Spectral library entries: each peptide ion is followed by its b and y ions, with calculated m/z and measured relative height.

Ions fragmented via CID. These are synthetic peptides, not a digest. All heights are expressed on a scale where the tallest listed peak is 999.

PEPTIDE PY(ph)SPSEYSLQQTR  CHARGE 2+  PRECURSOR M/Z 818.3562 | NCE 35
276.1666 50 y2
341.0897 470 b2
404.2252 150 y3
428.1217 450 b3
512.7565 10 y8 2+
525.1745 30 b4
532.2838 240 y4
604.7990 40 y10 2+
612.2065 80 b5
645.3679 190 y5
648.3149 70 y11 2+
732.3999 599 y6
741.2491 220 b6
769.8298 370 y12 2+
895.4632 529 y7
904.3124 160 b7
991.3445 50 b8
1024.5059 190 y8
1104.4286 50 b9
1111.5378 80 y9
1208.5906 999 y10
1232.4871 80 b10
1295.6227 599 y11
1360.5457 50 b11
1461.5934 50 b12
1538.6522 30 y12

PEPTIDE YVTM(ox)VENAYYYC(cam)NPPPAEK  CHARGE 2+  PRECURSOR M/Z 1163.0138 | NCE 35
347.1925 11 y3
364.1867 22 b3
444.2453 66 y4
511.2221 55 b4
541.2980 220 y5
610.2905 22 b5
638.3508 790 y6
701.3108 22 y11 2+
736.8294 22 y12 2+
739.3331 55 b6
752.3937 165 y7
853.3760 55 b7
858.3721 44 y14 2+
907.9064 154 y15 2+
912.4244 307 y8
924.4131 230 b8
981.4241 22 y16 2+
1031.9479 154 y17 2+
1075.4877 648 y9
1081.4821 88 y18 2+
1087.4764 768 b9
1238.5510 999 y10
1250.5398 274 b10
1401.6144 527 y11
1413.6031 88 b11
1472.6515 132 y12
1573.6338 33 b12
1586.6945 99 y13
1687.6768 285 b13
1715.7369 132 y14
1784.7295 55 b14
1814.8054 22 y15

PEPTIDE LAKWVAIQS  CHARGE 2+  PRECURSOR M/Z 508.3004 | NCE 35
185.1284 120 b2
234.1084 320 y2
299.6892 160 b5 2+
313.2234 160 b3
347.1925 160 y3
391.7498 80 b7 2+
416.2398 40 y7 2+
418.2296 360 y4
451.7584 839 y8 2+
455.7791 999 b8 2+
499.3027 639 b4
598.3712 719 b5
669.4083 879 b6
703.3774 120 y6
782.4923 959 b7
831.4723 200 y7
910.5509 40 b8

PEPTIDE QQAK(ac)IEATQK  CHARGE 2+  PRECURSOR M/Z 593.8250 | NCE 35
257.1244 30 b2
275.1714 30 y2
328.1616 170 b3
376.2191 90 y3
406.2191 10 b7 2+
430.2478 60 y7 2+
447.2562 190 y4
465.7664 130 y8 2+
498.2671 20 b4
529.7957 20 y9 2+
576.2988 999 y5
611.3511 20 b5
689.3828 579 y6
740.3937 20 b6
811.4308 30 b7
859.4883 70 y7
930.5255 120 y8
1040.5371 20 b9
1058.5841 20 y9

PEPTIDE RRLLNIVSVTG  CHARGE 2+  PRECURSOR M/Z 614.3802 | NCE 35
177.0870 30 y2
276.1554 20 y3
313.2095 90 b2
327.2139 190 b5 2+
363.1874 10 y4
383.7560 220 b6 2+
426.2935 40 b3
433.2902 340 b7 2+
462.2558 160 y5
476.8062 999 b8 2+
526.3404 559 b9 2+
536.3297 180 y10 2+
539.3776 80 b4
575.3399 50 y6
576.8642 519 b10 2+
653.4205 80 b5
689.3828 40 y7
766.5046 70 b6
802.4669 10 y8
865.5731 80 b7
952.6050 30 b8
1051.6735 40 b9
1071.6521 40 y10

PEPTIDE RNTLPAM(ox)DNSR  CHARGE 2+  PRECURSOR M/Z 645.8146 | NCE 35
262.1510 26 y2
271.1513 26 b2
372.1990 38 b3
376.1939 999 y3
458.2213 26 b8 2+
485.2831 359 b4
491.2209 51 y4
558.7587 26 b10 2+
567.7640 13 y10 2+
582.3358 38 b5
638.2562 141 y5
653.3729 38 b6
709.2933 13 y6
800.4083 51 b7
806.3461 154 y7
915.4353 756 b8
919.4302 51 y8
1020.4778 51 y9
1029.4781 38 b9
1116.5103 51 b10
1134.5208 141 y10